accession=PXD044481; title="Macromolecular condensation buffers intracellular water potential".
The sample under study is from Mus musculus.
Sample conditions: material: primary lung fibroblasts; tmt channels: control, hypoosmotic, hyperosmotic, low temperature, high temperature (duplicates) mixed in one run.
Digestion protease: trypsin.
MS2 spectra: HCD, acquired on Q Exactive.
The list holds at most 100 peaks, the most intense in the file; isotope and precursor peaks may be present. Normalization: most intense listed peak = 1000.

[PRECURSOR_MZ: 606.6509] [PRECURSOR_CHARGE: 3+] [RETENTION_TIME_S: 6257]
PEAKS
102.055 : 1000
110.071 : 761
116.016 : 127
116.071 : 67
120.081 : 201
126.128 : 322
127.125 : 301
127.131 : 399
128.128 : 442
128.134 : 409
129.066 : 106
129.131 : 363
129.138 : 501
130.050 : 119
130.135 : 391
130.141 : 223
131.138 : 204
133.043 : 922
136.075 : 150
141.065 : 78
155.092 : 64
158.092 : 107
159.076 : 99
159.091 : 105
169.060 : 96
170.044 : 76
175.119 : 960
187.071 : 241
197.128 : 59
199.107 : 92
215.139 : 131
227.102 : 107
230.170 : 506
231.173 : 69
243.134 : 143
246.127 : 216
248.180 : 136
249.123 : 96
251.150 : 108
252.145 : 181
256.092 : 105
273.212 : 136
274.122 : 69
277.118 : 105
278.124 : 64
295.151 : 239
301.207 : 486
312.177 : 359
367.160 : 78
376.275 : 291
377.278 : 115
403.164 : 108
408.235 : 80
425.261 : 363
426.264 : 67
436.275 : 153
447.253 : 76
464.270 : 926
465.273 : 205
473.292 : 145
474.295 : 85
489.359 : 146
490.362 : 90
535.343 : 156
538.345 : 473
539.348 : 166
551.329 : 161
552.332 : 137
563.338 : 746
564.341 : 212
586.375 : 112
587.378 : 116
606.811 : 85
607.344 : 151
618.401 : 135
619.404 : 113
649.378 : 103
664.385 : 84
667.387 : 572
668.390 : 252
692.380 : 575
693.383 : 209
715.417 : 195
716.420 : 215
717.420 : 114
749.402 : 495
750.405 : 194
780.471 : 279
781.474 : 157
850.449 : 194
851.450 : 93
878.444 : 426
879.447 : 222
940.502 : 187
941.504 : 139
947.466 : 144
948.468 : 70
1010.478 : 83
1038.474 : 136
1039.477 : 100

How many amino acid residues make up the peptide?
The peptide is 13 residues long.

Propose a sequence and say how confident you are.
1) [TMT6plex]-AYVEGEC[Carbamidomethyl]LELLHR [secure, 99%]

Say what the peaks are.
102.055 imm. E
175.119 y1
464.270 b2
133.043 imm. C(cam)
110.071 imm. H
563.338 b3
692.380 b4
667.387 y5
230.170 intact tag
129.138 reporter ion
749.402 b5
301.207 b1
538.345 y4
128.128 reporter ion
878.444 b6
128.134 reporter ion
127.131 reporter ion
130.135 reporter ion
129.131 reporter ion
425.261 y3
312.177 y2
126.128 reporter ion
127.125 reporter ion
780.471 y6
668.390 y5 13C
187.071 internal EG
295.151 y2-NH3
130.141 reporter ion
879.447 b6 13C
246.127 internal C[Carbamidomethyl]L-CO
564.341 b3 13C
693.383 b4 13C
465.273 b2 13C
131.138 reporter ion
850.449 a6
750.405 b5 13C
940.502 y7
539.348 y4 13C
781.474 y6 13C
535.343 a3
436.275 a2
136.075 imm. Y
243.134 internal LE
941.504 y7 13C
273.212 a1
1038.474 b7
215.139 internal LE-CO
403.164 internal EC[Carbamidomethyl]L
251.150 internal LH
158.092 y1-NH3
649.378 y5-H2O
1039.477 b7 13C
159.076 internal EG-CO
169.060 internal EG-H2O
851.450 a6 13C
664.385 a4
1010.478 a7
408.235 y3-NH3
231.173 intact tag 13C
274.122 internal C[Carbamidomethyl]L
426.264 y3 13C
Apparently also in the isolation window: [TMT6plex]-GSVLEPEGTVEIK[TMT6plex] (3+, m/z 606.02): y1 376.275, b3 473.292, y2 489.359, b4 586.375, y3 618.401, b5 715.417